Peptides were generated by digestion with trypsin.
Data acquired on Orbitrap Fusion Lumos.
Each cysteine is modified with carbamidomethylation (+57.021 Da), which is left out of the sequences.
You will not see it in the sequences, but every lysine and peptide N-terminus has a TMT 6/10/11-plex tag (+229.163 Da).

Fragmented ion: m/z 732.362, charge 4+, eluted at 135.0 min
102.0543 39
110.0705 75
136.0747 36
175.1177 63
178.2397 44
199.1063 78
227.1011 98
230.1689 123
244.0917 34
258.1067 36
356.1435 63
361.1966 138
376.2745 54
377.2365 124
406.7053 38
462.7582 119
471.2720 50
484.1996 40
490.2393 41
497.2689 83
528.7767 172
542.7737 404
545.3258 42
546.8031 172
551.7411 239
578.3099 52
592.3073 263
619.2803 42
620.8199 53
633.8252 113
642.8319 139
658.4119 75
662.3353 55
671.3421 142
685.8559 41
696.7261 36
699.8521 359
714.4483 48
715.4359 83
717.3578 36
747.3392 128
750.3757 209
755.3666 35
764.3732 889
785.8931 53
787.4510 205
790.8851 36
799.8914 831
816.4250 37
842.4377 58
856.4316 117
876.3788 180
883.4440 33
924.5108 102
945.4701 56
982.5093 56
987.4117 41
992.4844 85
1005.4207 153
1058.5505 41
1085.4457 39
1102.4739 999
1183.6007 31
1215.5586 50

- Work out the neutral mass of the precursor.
  2925.419 Da; that is (m/z − 1.00728) times 4.

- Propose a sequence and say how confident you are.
  FPALEHCVTGGEALLPEEQEEWR
Confidence: 99%
Other contenders: n/a

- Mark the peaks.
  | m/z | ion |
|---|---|
| 102.05 | immonium E |
| 110.07 | immonium H |
| 175.12 | y1 |
| 199.11 | internal PE-CO |
| 227.10 | internal PE |
| 230.17 | intact tag |
| 244.09 | internal GGE |
| 258.11 | internal EQ |
| 356.14 | internal PEE |
| 361.20 | y2 |
| 377.24 | b1 |
| 462.76 | b6++ |
| 484.20 | internal PEEQ |
| 490.24 | y3 |
| 542.77 | b7++ |
| 545.33 | b3 |
| 551.74 | y8++ |
| 592.31 | b8++ |
| 619.28 | y4 |
| 633.83 | b9-H2O++ |
| 642.83 | b9++ |
| 658.41 | b4 |
| 662.34 | b10-H2O++ |
| 671.34 | b10++ |
| 699.85 | b11++ |
| 747.34 | y5 |
| 755.37 | b12-H2O++ |
| 764.37 | b12++ |
| 787.45 | b5 |
| 790.89 | b13-H2O++ |
| 799.89 | b13++ |
| 856.43 | b14++ |
| 876.38 | y6 |
| 924.51 | b6 |
| 987.41 | y7-H2O |
| 1005.42 | y7 |
| 1085.45 | y8-NH3 |
| 1102.47 | y8 |
| 1183.60 | b8 |
| 1215.56 | y9 |

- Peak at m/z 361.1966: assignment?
  m/z 361.1966 represents y2, namely the last 2 residues (WR), charge 1+.